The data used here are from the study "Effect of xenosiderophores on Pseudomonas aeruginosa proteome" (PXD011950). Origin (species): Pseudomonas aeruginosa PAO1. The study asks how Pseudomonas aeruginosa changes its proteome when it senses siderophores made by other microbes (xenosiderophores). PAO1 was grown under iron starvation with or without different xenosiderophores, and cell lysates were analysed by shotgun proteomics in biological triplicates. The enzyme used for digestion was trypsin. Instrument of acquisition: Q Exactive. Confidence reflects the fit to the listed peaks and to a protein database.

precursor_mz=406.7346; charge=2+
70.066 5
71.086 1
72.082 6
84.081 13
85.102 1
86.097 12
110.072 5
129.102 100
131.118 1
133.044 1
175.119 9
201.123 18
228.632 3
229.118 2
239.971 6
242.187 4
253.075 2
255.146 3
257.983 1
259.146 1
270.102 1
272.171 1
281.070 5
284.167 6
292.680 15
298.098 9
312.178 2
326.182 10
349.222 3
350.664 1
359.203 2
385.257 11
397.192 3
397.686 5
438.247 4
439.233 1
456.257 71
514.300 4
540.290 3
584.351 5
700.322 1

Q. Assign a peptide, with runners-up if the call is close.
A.
#1 DLKPSPR (confidence 0.99)

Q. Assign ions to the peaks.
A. [(70.066, "immonium P"), (84.081, "immonium K-NH3"), (86.097, "immonium L/I"), (175.119, "y1"), (201.123, "a2"), (228.632, "y4 2+"), (229.118, "b2"), (242.187, "internal LK"), (255.146, "y2-NH3"), (272.171, "y2"), (284.167, "y5-NH3 2+"), (292.680, "y5 2+"), (349.222, "y6 2+"), (359.203, "y3"), (438.247, "y4-H2O"), (439.233, "y4-NH3"), (456.257, "y4"), (584.351, "y5")]

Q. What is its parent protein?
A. Glucose-1-phosphate thymidylyltransferase (rmlA, Q9HU22), residues 188 to 194.

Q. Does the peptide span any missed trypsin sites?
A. The peptide contains none.

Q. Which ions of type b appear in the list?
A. b2.

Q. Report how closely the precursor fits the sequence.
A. With a calculated m/z of 406.7349, the error comes to -0.7 ppm.